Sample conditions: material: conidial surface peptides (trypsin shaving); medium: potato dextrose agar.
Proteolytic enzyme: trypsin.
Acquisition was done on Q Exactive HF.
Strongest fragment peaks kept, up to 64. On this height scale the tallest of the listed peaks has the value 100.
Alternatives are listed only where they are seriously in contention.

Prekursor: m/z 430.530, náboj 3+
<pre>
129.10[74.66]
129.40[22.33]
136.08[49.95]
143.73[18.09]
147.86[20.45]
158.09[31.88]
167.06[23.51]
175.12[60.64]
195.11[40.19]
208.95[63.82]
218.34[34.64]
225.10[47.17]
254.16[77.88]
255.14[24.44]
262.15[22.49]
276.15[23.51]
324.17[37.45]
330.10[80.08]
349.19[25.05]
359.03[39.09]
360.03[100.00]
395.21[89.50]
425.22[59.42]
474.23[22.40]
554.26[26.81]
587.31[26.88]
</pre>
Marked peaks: 175.12 -> y1+ +R | 262.15 -> y2+ +S | 425.22 -> y3+ +Y | 554.26 -> y4+ +E | 225.10 -> b2+ +HS | 324.17 -> b3+ +V | 395.21 -> b4+ +A | 158.09 -> y1-NH3+ | 136.08 -> immonium Y
Likeliest peptide: HSVAPDEEYSR [99%]
Explained intensity: 37%
Backbone bonds with an ion: 7 of 10
Peptide ends: one end was not made by the enzyme
Order not shown by the fragments: H1-S2, P5-E7